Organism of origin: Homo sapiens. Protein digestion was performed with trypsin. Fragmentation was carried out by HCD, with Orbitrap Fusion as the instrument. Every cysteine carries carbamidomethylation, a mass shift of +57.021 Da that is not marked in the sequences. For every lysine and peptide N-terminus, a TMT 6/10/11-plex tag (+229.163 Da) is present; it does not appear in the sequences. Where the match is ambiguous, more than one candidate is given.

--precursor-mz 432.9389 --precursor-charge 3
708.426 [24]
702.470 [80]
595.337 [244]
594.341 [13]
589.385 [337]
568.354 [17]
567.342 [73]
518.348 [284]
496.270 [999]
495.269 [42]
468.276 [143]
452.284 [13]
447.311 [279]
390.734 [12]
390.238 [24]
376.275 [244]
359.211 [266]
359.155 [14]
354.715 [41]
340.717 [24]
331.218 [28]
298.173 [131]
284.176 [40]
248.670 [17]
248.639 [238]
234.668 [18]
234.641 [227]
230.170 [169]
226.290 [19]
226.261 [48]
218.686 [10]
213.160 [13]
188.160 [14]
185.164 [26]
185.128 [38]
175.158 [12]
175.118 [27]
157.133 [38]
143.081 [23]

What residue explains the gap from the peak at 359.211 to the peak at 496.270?
A residue mass of 137.059, that of histidine (H), matches the observed gap of 137.059.

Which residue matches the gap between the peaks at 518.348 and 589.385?
gap=71.037; residue=alanine (A); residue mass=71.037

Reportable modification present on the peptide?
No, none.

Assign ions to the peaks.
[(376.275, "y1"), (447.311, "y2"), (518.348, "y3"), (589.385, "y4"), (702.470, "y5"), (359.211, "b1"), (496.270, "b2"), (248.639, "b2++"), (595.337, "b3"), (298.173, "b3++"), (708.426, "b4"), (354.715, "b4++"), (331.218, "a1"), (468.276, "a2"), (567.342, "a3"), (143.081, "int AA"), (157.133, "int LA-CO"), (185.128, "int LA"), (185.164, "int VL-CO"), (213.160, "int VL"), (230.170, "whole tag")]

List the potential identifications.
EHVLAAAK - almost certain, 99%